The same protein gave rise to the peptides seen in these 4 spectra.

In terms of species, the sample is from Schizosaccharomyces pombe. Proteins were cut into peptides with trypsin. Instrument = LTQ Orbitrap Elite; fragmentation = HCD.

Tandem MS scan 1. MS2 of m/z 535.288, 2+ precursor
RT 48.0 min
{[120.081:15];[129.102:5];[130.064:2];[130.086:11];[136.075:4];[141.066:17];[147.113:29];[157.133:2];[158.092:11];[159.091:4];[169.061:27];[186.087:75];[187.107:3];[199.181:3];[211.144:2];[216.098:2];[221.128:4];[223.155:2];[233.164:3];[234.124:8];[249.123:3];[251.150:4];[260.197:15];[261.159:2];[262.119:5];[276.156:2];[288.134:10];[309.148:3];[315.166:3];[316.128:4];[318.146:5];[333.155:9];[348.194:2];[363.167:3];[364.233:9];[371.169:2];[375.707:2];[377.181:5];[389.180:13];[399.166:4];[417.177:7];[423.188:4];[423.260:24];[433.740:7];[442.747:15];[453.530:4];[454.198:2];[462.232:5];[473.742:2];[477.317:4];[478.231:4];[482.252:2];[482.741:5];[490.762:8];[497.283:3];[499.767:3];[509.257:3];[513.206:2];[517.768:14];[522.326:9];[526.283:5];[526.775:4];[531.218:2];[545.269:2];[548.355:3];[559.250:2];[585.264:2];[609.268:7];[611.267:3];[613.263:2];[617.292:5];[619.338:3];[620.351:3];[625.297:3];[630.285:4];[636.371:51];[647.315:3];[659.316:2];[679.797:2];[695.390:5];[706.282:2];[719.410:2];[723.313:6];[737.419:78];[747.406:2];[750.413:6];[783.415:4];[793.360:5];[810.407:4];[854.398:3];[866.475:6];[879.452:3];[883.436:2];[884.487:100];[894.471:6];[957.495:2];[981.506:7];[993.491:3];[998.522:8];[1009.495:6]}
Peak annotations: 147.113 = y1; 260.197 = y2; 423.260 = y3; 522.326 = y4; 636.371 = y5; 737.419 = y6; 884.487 = y7; 442.747 = y7(2+); 998.522 = y8; 499.767 = y8(2+); 186.087 = b2; 333.155 = b3; 647.315 = b6; 129.102 = y1-H2O; 130.086 = y1-NH3; 619.338 = y5-NH3; 719.410 = y6-H2O; 866.475 = y7-H2O; 433.740 = y7-H2O(2+); 981.506 = y8-NH3; 490.762 = y8-H2O(2+); 169.061 = b2-NH3; 316.128 = b3-NH3; 417.177 = b4-NH3; 531.218 = b5-NH3; 630.285 = b6-NH3; 158.092 = a2; 526.283 = precursor-H2O(2+); 526.775 = precursor-NH3(2+); 216.098 = int. TN; 221.128 = int. FT-CO; 234.124 = int. NF-CO; 249.123 = int. FT; 262.119 = int. NF; 315.166 = int. TNV; 363.167 = int. NFT; 377.181 = int. NVY; 462.232 = int. FTNV; 478.231 = int. TNVY; 120.081 = F immonium; 136.075 = Y immonium
Match: ANFTNVYIK (prob. 99%)

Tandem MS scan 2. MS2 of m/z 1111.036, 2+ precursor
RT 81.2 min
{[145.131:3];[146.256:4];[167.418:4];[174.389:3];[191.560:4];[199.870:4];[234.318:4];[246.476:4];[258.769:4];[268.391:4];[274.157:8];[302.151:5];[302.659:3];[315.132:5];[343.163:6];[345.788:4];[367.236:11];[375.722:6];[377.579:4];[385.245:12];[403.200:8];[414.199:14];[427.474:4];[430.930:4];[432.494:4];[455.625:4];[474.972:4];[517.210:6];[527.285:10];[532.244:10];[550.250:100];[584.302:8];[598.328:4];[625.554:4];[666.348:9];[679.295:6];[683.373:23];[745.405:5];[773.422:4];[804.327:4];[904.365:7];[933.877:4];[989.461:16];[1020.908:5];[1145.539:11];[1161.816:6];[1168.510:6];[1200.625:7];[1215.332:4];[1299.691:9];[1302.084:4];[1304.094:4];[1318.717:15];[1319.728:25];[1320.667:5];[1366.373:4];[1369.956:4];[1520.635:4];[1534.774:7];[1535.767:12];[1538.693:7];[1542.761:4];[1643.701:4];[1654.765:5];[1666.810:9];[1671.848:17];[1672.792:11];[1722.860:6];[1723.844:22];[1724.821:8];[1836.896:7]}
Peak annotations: 550.250 = y5; 679.295 = y6; 1168.510 = y10; 1538.693 = y13; 343.163 = b3; 414.199 = b4; 527.285 = b5; 584.302 = b6; 683.373 = b7; 1200.625 = b11; 1299.691 = b12; 1542.761 = b14; 1671.848 = b15; 532.244 = y5-H2O; 904.365 = y8-H2O; 666.348 = b7-NH3; 1654.765 = b15-NH3; 302.151 = int. PGF; 315.132 = int. NEA; 403.200 = int. PGFT
Match: VNEAIGVLQEFVDQEPGFTE (prob. 99%)

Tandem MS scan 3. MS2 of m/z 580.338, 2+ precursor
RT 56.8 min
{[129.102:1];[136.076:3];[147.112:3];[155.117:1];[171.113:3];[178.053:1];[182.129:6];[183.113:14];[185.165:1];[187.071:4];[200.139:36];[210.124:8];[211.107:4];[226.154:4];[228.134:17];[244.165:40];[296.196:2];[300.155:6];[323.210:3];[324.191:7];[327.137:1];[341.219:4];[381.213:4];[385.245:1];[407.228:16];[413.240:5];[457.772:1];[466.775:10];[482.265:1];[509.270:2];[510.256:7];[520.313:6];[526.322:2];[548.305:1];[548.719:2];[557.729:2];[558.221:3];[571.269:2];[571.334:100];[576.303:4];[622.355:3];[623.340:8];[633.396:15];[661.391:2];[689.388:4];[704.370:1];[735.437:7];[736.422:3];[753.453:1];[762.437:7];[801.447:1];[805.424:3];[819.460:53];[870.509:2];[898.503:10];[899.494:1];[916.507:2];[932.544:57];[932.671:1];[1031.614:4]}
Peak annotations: 147.112 = y1; 244.165 = y2; 407.228 = y3; 520.313 = y4; 633.396 = y5; 762.437 = y6; 819.460 = y7; 932.544 = y8; 466.775 = y8(2+); 1031.614 = y9; 228.134 = b2; 341.219 = b3; 753.453 = b7; 916.507 = b8; 129.102 = y1-H2O; 226.154 = y2-H2O; 801.447 = y7-H2O; 457.772 = y8-H2O(2+); 210.124 = b2-H2O; 211.107 = b2-NH3; 323.210 = b3-H2O; 324.191 = b3-NH3; 381.213 = b4-NH3; 509.270 = b5-H2O; 510.256 = b5-NH3; 622.355 = b6-H2O; 623.340 = b6-NH3; 735.437 = b7-H2O; 736.422 = b7-NH3; 898.503 = b8-H2O; 899.494 = b8-NH3; 200.139 = a2; 571.334 = precursor-H2O(2+); 171.113 = int. LG; 187.071 = int. GE; 300.155 = int. LGE; 413.240 = int. LGEL; 136.076 = Y immonium
Match: QVLGELLYPK (prob. 99%)

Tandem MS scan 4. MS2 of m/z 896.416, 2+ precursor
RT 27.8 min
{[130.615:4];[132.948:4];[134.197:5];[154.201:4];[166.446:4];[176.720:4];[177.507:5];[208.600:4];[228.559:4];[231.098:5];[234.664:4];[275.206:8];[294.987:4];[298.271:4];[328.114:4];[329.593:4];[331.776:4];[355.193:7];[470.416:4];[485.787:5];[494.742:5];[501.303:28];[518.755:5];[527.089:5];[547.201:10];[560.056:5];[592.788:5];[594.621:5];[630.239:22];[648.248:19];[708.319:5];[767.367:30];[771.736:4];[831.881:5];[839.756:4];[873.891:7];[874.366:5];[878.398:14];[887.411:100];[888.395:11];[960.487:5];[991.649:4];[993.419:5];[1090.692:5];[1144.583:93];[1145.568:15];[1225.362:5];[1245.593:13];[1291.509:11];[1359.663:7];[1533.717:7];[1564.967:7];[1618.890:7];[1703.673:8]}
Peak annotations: 275.206 = y2; 501.303 = y4; 960.487 = y8; 1144.583 = y10; 1359.663 = y12; 1533.717 = y14; 767.367 = y14(2+); 831.881 = y15(2+); 547.201 = b5; 648.248 = b6; 1291.509 = b12; 328.114 = b3-H2O; 630.239 = b6-H2O; 231.098 = a2; 887.411 = precursor-H2O(2+); 355.193 = int. PEK
Match: EESSNTPSTETQPEKK (prob. 99%)

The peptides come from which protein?
Polyadenylate-binding protein, cytoplasmic and nuclear (pab1, P31209).

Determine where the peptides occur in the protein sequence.
EESSNTPSTETQPEKK (31-46), ANFTNVYIK (258-266), QVLGELLYPK (587-596), VNEAIGVLQEFVDQEPGFTE (634-653).

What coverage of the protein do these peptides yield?
They cover 55 of 653 residues (8%).